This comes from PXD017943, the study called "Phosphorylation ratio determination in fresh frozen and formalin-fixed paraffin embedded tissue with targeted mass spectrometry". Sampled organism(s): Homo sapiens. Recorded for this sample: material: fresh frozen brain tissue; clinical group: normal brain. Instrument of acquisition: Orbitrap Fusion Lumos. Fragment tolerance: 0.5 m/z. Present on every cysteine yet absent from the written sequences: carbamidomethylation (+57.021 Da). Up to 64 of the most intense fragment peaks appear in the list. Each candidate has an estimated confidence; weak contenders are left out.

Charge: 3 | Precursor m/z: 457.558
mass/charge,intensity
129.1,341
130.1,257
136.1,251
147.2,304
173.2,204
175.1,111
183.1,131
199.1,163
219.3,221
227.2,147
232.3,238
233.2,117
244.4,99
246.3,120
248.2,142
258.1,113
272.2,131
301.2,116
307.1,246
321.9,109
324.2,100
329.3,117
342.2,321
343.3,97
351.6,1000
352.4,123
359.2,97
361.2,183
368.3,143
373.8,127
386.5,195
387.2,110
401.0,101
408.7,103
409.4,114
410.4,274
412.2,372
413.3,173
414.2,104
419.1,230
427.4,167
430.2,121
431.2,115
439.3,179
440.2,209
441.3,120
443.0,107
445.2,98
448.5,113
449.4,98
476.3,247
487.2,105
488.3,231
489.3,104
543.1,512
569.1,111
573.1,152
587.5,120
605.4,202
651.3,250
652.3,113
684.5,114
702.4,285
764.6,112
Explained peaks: 147.2: y1 +K, 488.3: y4 +HGF, 651.3: y5 +Y, 329.3: b3 +RAT, 412.2: b4-H3PO4, 301.2: a3, 129.1: a1 or y1-H2O, 351.6: y3 or b6-H2O²⁺, 136.1: imm. Y, 489.3: y4 M+1, 652.3: y5 M+1
Possible peptides:
1. RATT(ph)PLYHGFK, probability 90%
2. RAT(ph)TPLYHGFK, probability 5%
Same sequence; the site is what is uncertain.
Chemical formula: C60H92N17O18P; Monoisotopic mass: 1369.6544 Da; Source protein: E3 ubiquitin-protein ligase UBR4 (UBR4, Q5T4S7); Neutral mass: 1369.652 Da; Order not fixed by the main ion series: R1-T3, T4-L6, H8-F10